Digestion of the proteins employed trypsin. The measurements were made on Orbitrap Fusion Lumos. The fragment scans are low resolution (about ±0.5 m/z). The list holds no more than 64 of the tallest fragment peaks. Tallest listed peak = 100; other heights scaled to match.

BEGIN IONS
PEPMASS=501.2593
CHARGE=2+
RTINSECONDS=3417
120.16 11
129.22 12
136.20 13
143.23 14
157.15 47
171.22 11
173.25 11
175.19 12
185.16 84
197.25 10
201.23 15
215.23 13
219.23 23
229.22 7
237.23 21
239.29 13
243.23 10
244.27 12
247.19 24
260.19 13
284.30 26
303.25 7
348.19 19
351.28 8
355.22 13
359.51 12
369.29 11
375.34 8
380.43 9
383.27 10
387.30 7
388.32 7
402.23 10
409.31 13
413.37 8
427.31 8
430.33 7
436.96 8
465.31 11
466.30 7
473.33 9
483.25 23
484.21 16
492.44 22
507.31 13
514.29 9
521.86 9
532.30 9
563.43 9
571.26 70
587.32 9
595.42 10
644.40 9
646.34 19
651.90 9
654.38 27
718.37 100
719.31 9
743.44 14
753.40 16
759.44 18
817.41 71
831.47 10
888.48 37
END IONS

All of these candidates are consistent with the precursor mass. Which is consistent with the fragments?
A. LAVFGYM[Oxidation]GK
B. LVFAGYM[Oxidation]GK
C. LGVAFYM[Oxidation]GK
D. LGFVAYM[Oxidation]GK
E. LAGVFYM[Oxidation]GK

A fits best. The counts of b and y ions that match are 10 for A, 4 for B, 5 for C, 5 for D and 7 for E.

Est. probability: 99%
Identified fragments:
718.37  y6
185.16  b2
817.41  y7
571.26  y5
157.15  a2
888.48  y8
284.30  b3
492.44  precursor-H2O²⁺
409.31  y7²⁺
136.20  imm(Y)
120.16  imm(F)
514.29  y4
719.31  y6 M+1
413.37  b4-H2O
351.28  y3